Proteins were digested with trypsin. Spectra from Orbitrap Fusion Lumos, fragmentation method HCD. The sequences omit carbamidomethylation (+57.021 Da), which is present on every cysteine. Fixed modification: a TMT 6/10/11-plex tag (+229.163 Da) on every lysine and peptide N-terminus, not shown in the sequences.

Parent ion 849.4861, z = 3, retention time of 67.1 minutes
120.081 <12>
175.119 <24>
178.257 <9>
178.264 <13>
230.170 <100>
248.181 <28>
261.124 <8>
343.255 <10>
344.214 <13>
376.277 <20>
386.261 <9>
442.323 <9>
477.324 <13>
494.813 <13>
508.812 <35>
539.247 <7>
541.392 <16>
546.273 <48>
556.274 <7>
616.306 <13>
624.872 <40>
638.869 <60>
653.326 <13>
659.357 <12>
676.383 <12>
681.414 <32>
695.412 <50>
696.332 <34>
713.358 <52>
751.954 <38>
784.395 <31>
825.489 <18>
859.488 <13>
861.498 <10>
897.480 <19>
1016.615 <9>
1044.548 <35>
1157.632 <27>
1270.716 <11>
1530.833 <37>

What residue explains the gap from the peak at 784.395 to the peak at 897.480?
Gap: 113.085 | Match: leucine or isoleucine (L/I) | Residue mass: 113.084

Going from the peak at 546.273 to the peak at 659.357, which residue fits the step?
They sit 113.084 apart, and that matches leucine or isoleucine (L/I) (residue mass 113.084).

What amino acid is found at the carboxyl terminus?
R, arginine.

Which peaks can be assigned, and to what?
175.119 → y1 +R
616.306 → y5
713.358 → y6 +P
784.395 → y7 +A
897.480 → y8 +I
1044.548 → y9 +F
1157.632 → y10 +I
1270.716 → y11 +I
1530.833 → y13 +PY
344.214 → b1 +N
546.273 → b3 +SD
659.357 → b4 +L
1016.615 → b5 +K
508.812 → b5++
638.869 → b7++ +PY
695.412 → b8++ +I
751.954 → b9++ +I
825.489 → b10++ +F
696.332 → y6-NH3
261.124 → int PY
539.247 → int PPSQE
120.081 → Imm-F
230.170 → whole tag

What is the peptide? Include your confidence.
#1 NSDLKPYIIFIAPPSQER 0.99

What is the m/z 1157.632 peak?
The peak at m/z 1157.632 belongs to y10, i.e. the last 10 residues (IFIAPPSQER), charge 1+.

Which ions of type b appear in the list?
b1, b3, b4, b5, b7, b8, b9 and b10.

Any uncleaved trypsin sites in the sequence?
No missed sites.

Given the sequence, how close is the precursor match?
Calculated m/z: 849.4843; error: +2.1 ppm.